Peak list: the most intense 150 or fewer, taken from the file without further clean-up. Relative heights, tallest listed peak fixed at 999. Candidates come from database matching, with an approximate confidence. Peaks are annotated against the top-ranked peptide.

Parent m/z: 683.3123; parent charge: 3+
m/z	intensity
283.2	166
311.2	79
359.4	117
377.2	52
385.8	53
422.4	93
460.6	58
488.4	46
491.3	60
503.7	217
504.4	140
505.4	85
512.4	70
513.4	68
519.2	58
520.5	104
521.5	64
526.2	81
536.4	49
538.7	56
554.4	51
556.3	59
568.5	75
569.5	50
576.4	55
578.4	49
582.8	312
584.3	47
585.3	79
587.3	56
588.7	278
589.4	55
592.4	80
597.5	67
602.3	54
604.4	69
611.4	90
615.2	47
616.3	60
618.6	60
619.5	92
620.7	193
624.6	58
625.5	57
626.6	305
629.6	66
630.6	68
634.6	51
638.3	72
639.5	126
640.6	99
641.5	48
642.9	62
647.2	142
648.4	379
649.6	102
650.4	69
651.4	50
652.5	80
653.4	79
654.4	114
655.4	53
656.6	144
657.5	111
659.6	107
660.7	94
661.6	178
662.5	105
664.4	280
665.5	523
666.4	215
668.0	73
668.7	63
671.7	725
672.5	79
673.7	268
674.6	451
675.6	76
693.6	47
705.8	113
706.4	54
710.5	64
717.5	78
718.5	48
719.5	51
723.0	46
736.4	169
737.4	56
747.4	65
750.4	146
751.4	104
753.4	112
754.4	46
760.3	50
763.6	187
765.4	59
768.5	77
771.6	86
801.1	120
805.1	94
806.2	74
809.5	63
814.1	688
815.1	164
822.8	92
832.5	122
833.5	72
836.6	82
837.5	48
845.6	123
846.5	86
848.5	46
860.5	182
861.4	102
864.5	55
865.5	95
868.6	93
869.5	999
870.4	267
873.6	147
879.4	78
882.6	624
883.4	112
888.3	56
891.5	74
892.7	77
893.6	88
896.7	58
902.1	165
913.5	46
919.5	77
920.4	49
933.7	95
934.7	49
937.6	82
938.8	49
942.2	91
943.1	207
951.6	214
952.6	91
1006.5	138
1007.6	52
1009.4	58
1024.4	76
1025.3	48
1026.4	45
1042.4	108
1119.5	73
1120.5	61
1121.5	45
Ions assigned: y4 (488.4), y5 (616.3), y6 (717.5), y7 (832.5), y8 (919.5), y9 (1006.5), y11++ (648.4), y12++ (705.8), y13++ (763.6), y14++ (814.1), y15++ (882.6), y16+++ (626.6), b4 (422.4), b6 (638.3), b7 (753.4), b9 (1042.4), b15++ (845.6), b16++ (902.1), b17++ (951.6), y3 or y6++ (359.4), b7 13C (754.4), y7 13C (833.5), y8 13C (920.4), y9 13C (1007.6)
Interpretation: GNLHTDDC[Carbamidomethyl]ESSDTKEIVK
Confidence in the match: 0.99
Not ruled out: none close
PTMs: carbamidomethylation on C8
Elemental formula: C82H134N24O35S
Error: -0.7 ppm
Share of listed intensity explained: 23%
Cleavages seen: 15 of 17
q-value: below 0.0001
Measured neutral mass: 2046.915 Da

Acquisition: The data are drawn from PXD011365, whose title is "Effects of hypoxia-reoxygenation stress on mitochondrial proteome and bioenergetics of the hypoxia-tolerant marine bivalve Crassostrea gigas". In terms of species, the sample is from Magallana gigas. Sample conditions: material: gill mitochondria; extract: phosphoprotein-enriched mitochondrial proteins. Proteolysis: trypsin. Fragment tolerance: 0.5 m/z.